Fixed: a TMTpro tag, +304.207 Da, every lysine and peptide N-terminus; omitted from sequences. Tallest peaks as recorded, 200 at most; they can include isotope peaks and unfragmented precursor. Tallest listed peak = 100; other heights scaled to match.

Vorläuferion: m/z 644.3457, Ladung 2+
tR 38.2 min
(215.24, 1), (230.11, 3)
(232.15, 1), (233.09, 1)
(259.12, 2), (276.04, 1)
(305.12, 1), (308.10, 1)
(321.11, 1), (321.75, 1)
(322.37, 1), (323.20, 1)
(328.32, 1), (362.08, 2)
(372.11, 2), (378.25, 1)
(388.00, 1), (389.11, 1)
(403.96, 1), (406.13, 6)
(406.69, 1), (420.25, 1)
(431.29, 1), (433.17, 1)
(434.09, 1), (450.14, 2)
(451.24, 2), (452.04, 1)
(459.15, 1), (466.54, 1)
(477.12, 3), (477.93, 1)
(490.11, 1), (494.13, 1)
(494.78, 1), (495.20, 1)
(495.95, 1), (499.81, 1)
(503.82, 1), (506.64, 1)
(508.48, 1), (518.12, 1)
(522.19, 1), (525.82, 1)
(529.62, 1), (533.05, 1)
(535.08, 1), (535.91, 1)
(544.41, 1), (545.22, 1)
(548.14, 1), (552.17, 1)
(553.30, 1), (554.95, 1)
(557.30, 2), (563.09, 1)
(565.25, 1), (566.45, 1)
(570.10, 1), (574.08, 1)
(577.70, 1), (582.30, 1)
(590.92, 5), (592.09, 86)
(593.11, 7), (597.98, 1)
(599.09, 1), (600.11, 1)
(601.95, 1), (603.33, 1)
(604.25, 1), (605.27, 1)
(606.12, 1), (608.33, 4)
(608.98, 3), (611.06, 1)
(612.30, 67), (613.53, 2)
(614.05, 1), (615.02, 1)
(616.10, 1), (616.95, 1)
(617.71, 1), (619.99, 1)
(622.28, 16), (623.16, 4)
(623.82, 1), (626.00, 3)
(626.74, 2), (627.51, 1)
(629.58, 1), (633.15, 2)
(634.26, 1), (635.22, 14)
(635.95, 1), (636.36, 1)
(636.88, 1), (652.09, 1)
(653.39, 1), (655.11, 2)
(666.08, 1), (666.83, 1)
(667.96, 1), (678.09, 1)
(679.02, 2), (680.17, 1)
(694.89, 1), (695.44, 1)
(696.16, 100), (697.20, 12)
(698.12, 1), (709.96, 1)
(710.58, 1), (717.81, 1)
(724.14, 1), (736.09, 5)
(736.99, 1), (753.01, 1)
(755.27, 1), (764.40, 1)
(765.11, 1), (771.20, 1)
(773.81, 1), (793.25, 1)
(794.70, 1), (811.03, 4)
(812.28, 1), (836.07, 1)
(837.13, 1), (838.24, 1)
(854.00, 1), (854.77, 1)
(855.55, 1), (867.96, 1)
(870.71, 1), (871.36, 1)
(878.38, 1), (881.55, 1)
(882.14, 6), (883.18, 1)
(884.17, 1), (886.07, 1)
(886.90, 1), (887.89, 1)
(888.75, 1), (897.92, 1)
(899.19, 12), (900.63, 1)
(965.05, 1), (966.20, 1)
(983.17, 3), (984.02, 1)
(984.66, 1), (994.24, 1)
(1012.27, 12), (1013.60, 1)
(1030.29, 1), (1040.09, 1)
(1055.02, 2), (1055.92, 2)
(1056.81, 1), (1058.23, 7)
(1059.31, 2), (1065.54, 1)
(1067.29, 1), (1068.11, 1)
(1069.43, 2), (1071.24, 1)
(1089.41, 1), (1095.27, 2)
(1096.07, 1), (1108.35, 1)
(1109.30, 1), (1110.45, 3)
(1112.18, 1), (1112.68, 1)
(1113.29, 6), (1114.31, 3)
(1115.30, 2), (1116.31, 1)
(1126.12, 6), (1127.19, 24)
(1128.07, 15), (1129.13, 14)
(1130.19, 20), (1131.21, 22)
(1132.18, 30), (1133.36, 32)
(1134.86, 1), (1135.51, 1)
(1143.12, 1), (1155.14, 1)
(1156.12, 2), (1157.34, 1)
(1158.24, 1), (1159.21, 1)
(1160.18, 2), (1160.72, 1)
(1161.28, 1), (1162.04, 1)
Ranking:
  TADSGYLTR - 99%
Elemental formula: C49[13C]7H91N13[15N]2O19
Theoretical neutral mass: 1286.6791 Da
Precursor mass error: -1.8 ppm
Matched intensity: 39%
Backbone bonds with an ion: 7 of 8
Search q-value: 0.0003
Residues the ladder does not order: T1-A2
Interpreted peaks: 477.12 [b(2)], 477.93 [b(2) isotope], 592.09 [b(3)], 593.11 [b(3) isotope], 608.98 [y(5)], 635.22 [precursor-H2O²⁺], 696.16 [y(6)], 697.20 [y(6) isotope], 736.09 [b(5)], 736.99 [b(5) isotope], 811.03 [y(7)], 899.19 [b(6)], 1012.27 [b(7)], 1095.27 [b(8)-H2O], 1096.07 [b(8)-H2O isotope], 1113.29 [b(8)], 1114.31 [b(8) isotope]

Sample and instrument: The sample was sourced from Bacillus phage SPO1. Experimental condition: material: phage-infected cell lysate; extract: soluble protein after heat treatment (PISA); multiplexed conditions: buffer control, 3′3′-cGAMP 200 µM, 3′3′-cGG 200 µM; heat gradient 48–58 °C. The protease used was trypsin. Acquired on Orbitrap Eclipse with CID. Fragments were measured at unit resolution, so match them within 0.5 m/z.